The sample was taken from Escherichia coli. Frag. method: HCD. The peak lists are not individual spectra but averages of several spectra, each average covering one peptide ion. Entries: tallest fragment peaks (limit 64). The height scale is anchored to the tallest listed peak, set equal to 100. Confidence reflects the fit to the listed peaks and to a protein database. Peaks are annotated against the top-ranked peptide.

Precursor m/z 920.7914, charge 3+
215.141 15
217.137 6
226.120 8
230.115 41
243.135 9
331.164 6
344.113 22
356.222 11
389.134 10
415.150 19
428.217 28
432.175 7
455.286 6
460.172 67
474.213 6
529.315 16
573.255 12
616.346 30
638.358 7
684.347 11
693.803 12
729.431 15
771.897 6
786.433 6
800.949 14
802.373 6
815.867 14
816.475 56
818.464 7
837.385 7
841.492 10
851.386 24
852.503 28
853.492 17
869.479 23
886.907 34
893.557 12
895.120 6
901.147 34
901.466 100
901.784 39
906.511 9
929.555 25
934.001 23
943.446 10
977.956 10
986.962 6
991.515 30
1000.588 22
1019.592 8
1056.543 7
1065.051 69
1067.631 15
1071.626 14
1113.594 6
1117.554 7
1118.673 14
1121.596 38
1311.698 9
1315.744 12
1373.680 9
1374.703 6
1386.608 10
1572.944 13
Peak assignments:
ion	m/z
y5	529.315
y6	616.346
y7	729.431
y9	929.555
y10	1000.588
y11	1071.626
y13	1315.744
y15++	800.949
y16++	869.479
y17++	934.001
y18++	991.515
y19++	1065.051
y20++	1121.596
y19-NH3++	1056.543
Top candidate: C(cam)LAACIFDEHREPFAAISISGPISR, 99%
Explained intensity: 29%
Order not fixed by the main ion series: C1-C5, R11-E12, P13-F14, I17-S18, G21-R25